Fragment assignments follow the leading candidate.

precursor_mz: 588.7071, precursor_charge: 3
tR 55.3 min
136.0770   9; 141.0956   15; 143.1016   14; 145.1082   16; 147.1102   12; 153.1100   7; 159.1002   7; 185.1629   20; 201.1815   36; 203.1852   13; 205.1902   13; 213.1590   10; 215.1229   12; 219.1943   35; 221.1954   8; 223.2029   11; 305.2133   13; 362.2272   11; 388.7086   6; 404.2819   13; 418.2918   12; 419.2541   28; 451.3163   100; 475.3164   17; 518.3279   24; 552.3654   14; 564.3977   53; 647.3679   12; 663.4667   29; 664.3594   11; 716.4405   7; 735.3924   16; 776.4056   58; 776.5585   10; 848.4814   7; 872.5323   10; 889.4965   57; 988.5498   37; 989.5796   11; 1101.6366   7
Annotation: [(451.3163, "y_1"), (564.3977, "y_2"), (663.4667, "y_3"), (776.5585, "y_4"), (419.2541, "b_1"), (518.3279, "b_2"), (647.3679, "b_3"), (776.4056, "b_4"), (889.4965, "b_5"), (988.5498, "b_6"), (1101.6366, "b_7"), (185.1629, "internal-LV-CO"), (213.1590, "internal-LV"), (305.2133, "tag ion")]
Suggested sequence: [iTRAQ8plex]-NVEELVIVLK[iTRAQ8plex]
Confidence in the match: 99%
Alternative assignments: none close
Calculated monoisotopic mass: 1763.1018 Da
Intensity explained: 57%
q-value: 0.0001
Source protein: Coatomer subunit beta (COPB1, P53618)
Taxon: Homo sapiens

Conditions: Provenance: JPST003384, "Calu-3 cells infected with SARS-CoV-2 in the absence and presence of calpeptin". The origin of the sample is Homo sapiens. Sample conditions: strain: Calu-3; material: cells. Enzymatic digestion was performed using trypsin. The experiment used TripleTOF 5600 as its mass spectrometer.